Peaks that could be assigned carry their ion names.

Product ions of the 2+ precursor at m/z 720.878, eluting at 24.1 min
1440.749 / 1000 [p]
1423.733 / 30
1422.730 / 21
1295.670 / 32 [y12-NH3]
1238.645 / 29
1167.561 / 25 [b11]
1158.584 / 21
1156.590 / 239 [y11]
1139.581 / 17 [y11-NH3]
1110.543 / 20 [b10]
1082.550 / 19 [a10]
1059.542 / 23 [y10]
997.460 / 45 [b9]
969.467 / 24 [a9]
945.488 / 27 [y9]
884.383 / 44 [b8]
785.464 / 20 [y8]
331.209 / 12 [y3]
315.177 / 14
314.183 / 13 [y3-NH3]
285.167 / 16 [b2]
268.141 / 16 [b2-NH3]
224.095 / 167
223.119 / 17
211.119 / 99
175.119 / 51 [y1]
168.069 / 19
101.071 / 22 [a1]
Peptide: [+57.0215]-ARPNC[+57.0215]GGNLLGVR - 70%; alternatively other - 30%

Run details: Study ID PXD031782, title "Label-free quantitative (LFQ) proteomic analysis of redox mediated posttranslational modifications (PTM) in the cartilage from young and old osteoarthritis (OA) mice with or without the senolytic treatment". Sample from Mus musculus. Experimental condition: strain: C57BL/6; material: knee joint cartilage; health: osteoarthritis (anterior cruciate ligament transection). The protease here was trypsin. The measurements were made on Q Exactive HF.